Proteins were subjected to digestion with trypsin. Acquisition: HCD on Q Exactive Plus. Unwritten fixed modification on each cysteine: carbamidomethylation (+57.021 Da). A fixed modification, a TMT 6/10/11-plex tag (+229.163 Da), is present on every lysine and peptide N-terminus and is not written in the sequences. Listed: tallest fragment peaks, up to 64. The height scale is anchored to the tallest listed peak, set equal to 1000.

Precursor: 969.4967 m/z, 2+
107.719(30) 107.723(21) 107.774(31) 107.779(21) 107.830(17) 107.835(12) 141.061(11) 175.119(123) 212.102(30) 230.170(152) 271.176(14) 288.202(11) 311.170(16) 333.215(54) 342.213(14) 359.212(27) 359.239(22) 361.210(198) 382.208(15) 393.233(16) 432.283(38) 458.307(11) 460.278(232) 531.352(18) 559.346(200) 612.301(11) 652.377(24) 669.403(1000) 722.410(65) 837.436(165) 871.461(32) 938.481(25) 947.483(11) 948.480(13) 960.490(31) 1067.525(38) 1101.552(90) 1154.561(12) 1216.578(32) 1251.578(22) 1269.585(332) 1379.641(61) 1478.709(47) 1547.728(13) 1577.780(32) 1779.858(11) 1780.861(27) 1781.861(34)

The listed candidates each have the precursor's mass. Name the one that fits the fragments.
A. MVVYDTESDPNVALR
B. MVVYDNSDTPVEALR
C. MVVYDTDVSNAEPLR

Choice A (MVVYDTESDPNVALR). The b and y ion matches total 20 for A, 14 for B and 13 for C.

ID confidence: 99%
Assignments: 175.119 y1, 212.102 internal-PN, 230.170 whole tag, 271.176 y2-NH3, 288.202 y2, 311.170 internal-PNV, 333.215 a1, 342.213 y3-NH3, 359.239 y3, 361.210 b1, 382.208 internal-PNVA, 432.283 a2, 458.307 y4, 460.278 b2, 531.352 a3, 559.346 b3, 652.377 y6-NH3, 669.403 y6, 722.410 b4, 837.436 b5, 871.461 y8, 938.481 b6, 960.490 prec-H2O++, 1067.525 b7, 1101.552 y10, 1154.561 b8, 1216.578 y11, 1251.578 b9-H2O, 1269.585 b9, 1379.641 y12, 1478.709 y13, 1577.780 y14